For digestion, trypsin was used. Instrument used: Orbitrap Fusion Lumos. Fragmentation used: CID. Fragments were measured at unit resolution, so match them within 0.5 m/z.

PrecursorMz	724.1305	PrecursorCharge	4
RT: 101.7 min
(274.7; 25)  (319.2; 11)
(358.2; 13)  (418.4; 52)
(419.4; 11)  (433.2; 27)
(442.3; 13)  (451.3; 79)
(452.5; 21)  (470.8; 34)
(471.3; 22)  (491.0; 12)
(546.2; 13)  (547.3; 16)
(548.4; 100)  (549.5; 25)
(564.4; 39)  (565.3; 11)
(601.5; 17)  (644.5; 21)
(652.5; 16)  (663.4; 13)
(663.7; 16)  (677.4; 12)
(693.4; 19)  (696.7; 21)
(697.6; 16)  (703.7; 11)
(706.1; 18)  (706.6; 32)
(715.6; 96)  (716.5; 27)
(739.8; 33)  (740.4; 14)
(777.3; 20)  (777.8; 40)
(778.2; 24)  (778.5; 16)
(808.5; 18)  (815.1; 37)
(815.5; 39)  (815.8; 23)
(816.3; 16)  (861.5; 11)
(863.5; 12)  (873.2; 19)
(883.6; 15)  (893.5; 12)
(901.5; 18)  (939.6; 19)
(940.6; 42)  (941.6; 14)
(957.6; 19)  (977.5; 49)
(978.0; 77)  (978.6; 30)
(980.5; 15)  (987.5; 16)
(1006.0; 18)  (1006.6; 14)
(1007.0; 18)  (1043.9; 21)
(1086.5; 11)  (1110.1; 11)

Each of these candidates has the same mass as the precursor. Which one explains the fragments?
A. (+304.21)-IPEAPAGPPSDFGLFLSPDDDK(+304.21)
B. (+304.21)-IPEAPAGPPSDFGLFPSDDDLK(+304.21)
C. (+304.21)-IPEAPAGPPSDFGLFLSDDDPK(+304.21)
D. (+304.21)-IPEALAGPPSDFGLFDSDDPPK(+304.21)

C, namely (+304.21)-IPEAPAGPPSDFGLFLSDDDPK(+304.21).

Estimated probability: 0.99
Annotation: 274.7 -> y2++, 418.4 -> b1, 419.4 -> b1 isotope, 451.3 -> y1, 452.5 -> y1 isotope, 491.0 -> y6++, 547.3 -> y7++, 548.4 -> y2, 549.5 -> y2 isotope, 644.5 -> b3, 663.4 -> y3, 677.4 -> y9++, 715.6 -> b4, 716.5 -> b4 isotope, 883.6 -> b6, 893.5 -> y5, 940.6 -> b7, 941.6 -> b7 isotope, 957.6 -> b16++, 977.5 -> y15++, 980.5 -> y6, 1006.0 -> y16++